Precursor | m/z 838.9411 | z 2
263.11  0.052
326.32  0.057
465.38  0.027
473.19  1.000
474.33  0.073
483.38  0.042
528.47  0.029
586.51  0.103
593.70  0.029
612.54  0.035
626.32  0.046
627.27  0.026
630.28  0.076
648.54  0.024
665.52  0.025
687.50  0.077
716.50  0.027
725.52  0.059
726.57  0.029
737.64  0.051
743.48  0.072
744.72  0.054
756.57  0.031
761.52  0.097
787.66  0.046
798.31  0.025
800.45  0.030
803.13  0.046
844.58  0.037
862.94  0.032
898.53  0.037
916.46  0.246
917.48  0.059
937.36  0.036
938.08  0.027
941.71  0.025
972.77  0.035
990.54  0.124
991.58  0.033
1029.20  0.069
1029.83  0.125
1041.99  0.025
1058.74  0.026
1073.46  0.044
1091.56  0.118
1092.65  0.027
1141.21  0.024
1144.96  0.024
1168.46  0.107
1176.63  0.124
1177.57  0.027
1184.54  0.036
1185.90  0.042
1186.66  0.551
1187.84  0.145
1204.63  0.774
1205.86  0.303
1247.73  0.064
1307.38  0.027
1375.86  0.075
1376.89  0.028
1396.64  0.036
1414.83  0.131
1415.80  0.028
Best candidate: STIGAAFLTQTLPIDE (confident, 99%)
Chemical formula: C75H121N17O26
Calculated monoisotopic mass: 1675.8669 Da
Intensity explained: 74%
Fragment annotation:
263.11: y(2)+ +DE
473.19: y(4)+ +PI
586.51: y(5)+ +L
687.50: y(6)+ +T
916.46: y(8)+ +TQ
1029.83: y(9)+ +L
1176.63: y(10)+ +F
1247.73: y(11)+ +A
1375.86: y(13)+ +GA
648.54: b(7)+
761.52: b(8)+ +L
990.54: b(10)+ +TQ
1091.56: b(11)+ +T
1204.63: b(12)+ +L
1414.83: b(14)+ +PI
798.31: y(7)-NH3+
898.53: y(8)-H2O+
483.38: b(6)-H2O+
630.28: b(7)-H2O+
743.48: b(8)-H2O+
844.58: b(9)-H2O+
1073.46: b(11)-H2O+
1186.66: b(12)-H2O+
474.33: y(4)+ iso1
917.48: y(8)+ iso1
991.58: b(10)+ iso1
1092.65: b(11)+ iso1
1177.57: y(10)+ iso1
1187.84: b(12)-H2O+ iso1
1376.89: y(13)+ iso1
1415.80: b(14)+ iso1

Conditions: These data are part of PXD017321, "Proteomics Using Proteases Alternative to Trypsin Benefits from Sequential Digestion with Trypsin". The sample analysed here came from Schizosaccharomyces pombe OY26. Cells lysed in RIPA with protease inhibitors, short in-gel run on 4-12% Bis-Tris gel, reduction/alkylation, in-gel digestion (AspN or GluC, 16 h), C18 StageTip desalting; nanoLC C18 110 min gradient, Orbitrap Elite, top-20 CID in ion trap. Recorded for this sample: strain: oy26; material: whole cell lysate; extract: in-gel digest with GluC. Protease used: Glu-C. How were the spectra acquired? On LTQ Orbitrap Elite, using CID. Fragment masses are of low resolution, good to about 0.5 m/z.